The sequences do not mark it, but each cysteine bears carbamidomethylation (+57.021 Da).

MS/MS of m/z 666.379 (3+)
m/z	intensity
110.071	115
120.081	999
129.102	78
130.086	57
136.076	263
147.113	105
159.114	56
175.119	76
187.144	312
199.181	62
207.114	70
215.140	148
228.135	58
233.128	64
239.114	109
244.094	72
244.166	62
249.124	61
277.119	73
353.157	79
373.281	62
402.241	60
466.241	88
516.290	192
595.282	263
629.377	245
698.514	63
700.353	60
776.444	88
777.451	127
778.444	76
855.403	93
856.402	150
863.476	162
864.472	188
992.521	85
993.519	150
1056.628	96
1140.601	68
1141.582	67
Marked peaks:
147.113: y1
373.281: y3
187.144: y3++
698.514: y6
1056.628: y9
215.140: b2
700.353: b6
129.102: y1-H2O
130.086: y1-NH3
Suggested sequence: TILEENIQDQDVLLLIK - 0.90
PTMs: none; Chemical formula: C89H153N21O30; Matched intensity: 18%; Protein: Ubiquitin-associated domain-containing protein 1 (UBAC1, Q9BSL1); Location: 77-93; Protein's organism: Homo sapiens
Likely co-fragmented peptide: THNLEPYFESFINNLR, 3+, precursor 665.33. Ions: y1 175.119, b2 239.114, b3 353.157, b4 466.241, y4 516.290, b5 595.282, y5 629.377, y6 776.444, b7 855.403, y7 863.476, y8 992.521

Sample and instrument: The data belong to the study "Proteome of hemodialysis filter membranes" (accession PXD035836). The sample was prepared from Homo sapiens. Conditions of this sample: material: hemodialysis membrane eluate; clinical group: end stage renal disease; treatment: hemodialysis; extract: chaotropic buffer elution; time: day 5; method: Orbitrap Exploris 480 with FAIMS. The proteins were cleaved with trypsin. The experiment used HCD for fragmentation.